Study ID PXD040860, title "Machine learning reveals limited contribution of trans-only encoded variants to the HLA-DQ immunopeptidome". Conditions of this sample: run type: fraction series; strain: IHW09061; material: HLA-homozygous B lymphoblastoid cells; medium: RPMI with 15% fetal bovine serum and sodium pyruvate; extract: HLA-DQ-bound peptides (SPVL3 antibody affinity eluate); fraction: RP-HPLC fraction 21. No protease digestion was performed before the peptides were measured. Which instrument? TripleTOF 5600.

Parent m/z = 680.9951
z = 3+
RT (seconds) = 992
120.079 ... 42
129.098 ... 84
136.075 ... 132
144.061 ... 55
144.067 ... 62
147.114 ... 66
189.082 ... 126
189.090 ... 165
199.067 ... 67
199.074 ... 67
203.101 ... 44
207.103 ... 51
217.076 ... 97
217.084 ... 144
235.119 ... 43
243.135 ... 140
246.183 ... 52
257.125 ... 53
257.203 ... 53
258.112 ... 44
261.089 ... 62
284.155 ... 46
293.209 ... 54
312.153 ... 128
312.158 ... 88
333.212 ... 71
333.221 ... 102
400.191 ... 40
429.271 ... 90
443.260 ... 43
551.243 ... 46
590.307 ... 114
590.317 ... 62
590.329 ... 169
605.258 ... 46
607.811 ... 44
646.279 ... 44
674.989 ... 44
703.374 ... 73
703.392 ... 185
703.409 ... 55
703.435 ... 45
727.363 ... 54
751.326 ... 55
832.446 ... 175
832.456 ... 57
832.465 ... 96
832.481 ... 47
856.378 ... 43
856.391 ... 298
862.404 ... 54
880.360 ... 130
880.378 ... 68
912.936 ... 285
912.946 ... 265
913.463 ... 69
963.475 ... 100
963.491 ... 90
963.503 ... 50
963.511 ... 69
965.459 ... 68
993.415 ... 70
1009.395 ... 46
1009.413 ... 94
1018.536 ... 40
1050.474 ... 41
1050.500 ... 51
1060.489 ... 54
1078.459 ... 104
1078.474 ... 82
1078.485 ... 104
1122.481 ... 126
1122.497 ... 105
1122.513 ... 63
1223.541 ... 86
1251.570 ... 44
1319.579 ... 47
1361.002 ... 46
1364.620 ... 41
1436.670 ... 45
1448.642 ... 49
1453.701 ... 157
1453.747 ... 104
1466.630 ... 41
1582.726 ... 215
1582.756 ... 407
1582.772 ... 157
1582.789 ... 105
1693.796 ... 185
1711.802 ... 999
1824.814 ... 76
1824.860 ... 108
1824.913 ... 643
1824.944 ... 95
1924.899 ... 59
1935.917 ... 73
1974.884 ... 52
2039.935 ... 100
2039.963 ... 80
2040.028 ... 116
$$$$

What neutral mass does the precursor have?
By the relation M = (m/z − 1.00728) × 3, M is 2039.963 Da.

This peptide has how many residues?
Residue count: 17.

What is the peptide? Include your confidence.
DTLEENRGYMEIEQSVK
Reliability: secure

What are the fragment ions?
y14 (1711.80) | y13 (1582.76) | y14^2 (856.39) | y15^2 (912.95) | y14-H2O (1693.80) | y6 (703.39) | y7 (832.45) | a2 (189.09) | y12 (1453.70) | b2 (217.08) | Y immonium (136.08) | b3-H2O (312.15) | y15 (1824.86) | b9 (1078.49) | y8 (963.48) | y3 (333.21) | y15^2 13C (913.46) | b2-H2O (199.07) | y1 (147.11) | y5 (590.32) | b9-H2O (1060.49) | y12^2 (727.36) | y2 (246.18) | a9 (1050.50) | b10^2 (605.26) | y12-NH3 (1436.67) | prec-H2O^3 (674.99) | y4-H2O (443.26) | internal-ENR (400.19)

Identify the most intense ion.
At m/z 1711.802 the ion is y14, which denotes the last 14 residues (EENRGYMEIEQSVK), charge 1+.

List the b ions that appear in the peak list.
b2, b9 and b10.

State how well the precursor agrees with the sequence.
Theoretical m/z 680.9896; mass error +8.1 ppm.